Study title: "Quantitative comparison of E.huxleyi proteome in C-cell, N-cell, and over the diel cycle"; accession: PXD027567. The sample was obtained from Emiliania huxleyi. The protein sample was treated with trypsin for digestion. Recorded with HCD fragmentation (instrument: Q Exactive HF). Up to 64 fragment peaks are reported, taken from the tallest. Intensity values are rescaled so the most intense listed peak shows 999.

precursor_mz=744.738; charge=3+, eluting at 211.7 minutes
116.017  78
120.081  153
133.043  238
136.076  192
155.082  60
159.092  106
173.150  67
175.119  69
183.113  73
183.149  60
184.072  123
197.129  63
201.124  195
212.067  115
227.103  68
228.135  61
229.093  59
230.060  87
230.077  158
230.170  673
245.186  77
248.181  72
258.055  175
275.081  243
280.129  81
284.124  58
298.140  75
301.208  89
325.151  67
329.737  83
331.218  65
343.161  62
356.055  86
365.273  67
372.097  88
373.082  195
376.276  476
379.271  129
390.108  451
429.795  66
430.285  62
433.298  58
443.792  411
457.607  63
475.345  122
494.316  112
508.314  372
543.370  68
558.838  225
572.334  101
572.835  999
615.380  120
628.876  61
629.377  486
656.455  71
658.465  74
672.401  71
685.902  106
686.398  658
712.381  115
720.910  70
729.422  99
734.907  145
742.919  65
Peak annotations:
m/z 245.186: y2
m/z 301.208: b1
m/z 658.465: b2
m/z 329.737: b2++
m/z 379.271: b3++
m/z 443.792: b4++
m/z 508.314: b5++
m/z 572.835: b6++
m/z 629.377: b7++
m/z 686.398: b8++
m/z 734.907: b9-NH3++
m/z 343.161: int NDI
m/z 390.108: int C[Carbamidomethyl]ND
m/z 133.043: immonium C(cam)
m/z 230.170: cleaved tag
Best candidate: [TMT6plex]-AK[TMT6plex]VEEELNNIC[Carbamidomethyl]NDIL (prob. 0.99)
Modified residues: a TMT 6/10/11-plex tag on the N-terminus, a TMT 6/10/11-plex tag on K2 and carbamidomethylation on C11 | Chemical formula: C90[13C]8H164N22[15N]2O32S | Monoisotopic mass: 2231.1873 Da | Cleavages seen: 9 of 14 | Precursor neutral mass: 2231.192 Da | Stretches of unproven order: N9-D13